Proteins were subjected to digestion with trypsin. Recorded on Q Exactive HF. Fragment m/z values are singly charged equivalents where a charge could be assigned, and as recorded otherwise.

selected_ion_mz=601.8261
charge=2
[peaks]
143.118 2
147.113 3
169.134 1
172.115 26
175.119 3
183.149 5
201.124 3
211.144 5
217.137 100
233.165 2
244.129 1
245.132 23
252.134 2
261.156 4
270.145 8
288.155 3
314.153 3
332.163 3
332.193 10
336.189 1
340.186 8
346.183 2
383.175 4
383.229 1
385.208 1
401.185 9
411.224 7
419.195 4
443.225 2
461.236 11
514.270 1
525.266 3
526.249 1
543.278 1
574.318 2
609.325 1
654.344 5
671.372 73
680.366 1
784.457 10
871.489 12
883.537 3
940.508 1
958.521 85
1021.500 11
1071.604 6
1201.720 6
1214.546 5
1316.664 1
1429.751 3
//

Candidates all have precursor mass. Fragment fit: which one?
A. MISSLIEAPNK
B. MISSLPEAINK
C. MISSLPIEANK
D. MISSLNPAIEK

C = MISSLPIEANK. The b and y ions that match come to 11 for A, 12 for B, 14 for C and 10 for D.

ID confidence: secure
Fragment matches: y1 at 147.113 | LP-CO internal at 183.149 | IS internal at 201.124 | LP internal at 211.144 | a2 at 217.137 | y2-NH3 at 244.129 | b2 at 245.132 | y2 at 261.156 | ISS-H2O internal at 270.145 | ISS internal at 288.155 | b3-H2O at 314.153 | b3 at 332.163 | y3 at 332.193 | y6++ at 336.189 | PIE internal at 340.186 | SSLP internal at 385.208 | b4-H2O at 401.185 | PIEA internal at 411.224 | b4 at 419.195 | y4-H2O at 443.225 | y4 at 461.236 | b5-H2O at 514.270 | PIEAN internal at 525.266 | y5 at 574.318 | y6-NH3 at 654.344 | y6 at 671.372 | y7 at 784.457 | y8 at 871.489 | y9-H2O at 940.508 | y9 at 958.521 | y10 at 1071.604